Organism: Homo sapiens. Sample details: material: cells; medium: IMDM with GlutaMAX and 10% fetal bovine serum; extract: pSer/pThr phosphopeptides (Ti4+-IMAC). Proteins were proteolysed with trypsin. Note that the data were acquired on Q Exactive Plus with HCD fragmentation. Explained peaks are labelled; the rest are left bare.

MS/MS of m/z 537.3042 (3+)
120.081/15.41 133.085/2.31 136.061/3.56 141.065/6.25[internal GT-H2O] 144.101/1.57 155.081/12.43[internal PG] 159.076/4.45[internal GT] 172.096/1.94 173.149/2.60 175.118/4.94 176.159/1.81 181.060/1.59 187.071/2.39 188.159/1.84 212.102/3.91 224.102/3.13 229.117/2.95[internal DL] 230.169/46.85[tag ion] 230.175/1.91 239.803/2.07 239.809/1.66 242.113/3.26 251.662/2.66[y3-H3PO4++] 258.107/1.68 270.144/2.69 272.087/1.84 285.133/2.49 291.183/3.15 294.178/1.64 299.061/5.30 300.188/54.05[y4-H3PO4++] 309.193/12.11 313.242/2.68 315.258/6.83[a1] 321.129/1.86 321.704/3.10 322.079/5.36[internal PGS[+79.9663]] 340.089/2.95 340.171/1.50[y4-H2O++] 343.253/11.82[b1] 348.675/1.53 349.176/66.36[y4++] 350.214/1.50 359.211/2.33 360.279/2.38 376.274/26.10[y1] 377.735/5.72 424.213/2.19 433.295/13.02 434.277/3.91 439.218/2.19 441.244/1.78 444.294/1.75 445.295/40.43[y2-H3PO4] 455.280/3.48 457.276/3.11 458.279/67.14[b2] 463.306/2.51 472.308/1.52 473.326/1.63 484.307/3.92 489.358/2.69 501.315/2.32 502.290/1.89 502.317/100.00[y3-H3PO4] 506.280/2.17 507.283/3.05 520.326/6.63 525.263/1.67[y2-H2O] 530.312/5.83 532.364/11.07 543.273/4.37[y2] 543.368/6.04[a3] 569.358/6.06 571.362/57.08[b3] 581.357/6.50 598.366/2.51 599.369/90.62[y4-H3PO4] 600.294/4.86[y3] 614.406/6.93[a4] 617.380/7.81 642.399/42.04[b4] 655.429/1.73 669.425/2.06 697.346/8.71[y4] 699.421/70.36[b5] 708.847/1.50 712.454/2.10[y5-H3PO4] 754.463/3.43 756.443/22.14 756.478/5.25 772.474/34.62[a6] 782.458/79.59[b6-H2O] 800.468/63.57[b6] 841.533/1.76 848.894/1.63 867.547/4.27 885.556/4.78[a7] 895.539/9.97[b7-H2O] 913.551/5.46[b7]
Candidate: [+229.1629]-LDLAGTLPGS[+79.9663]K[+229.1629]
Conf.: 0.99
Modifications: a TMT 6/10/11-plex tag on the N-terminus, phosphorylation on S10 and a TMT 6/10/11-plex tag on K11
Chemical formula: C63[13C]8H123N14[15N]2O23P
Calculated mass: 1608.8894 Da
From protein: Proliferation marker protein Ki-67 (MKI67, P46013)
Protein positions: 1198-1208
Measured neutral mass: 1608.891 Da
Stretches of unproven order: none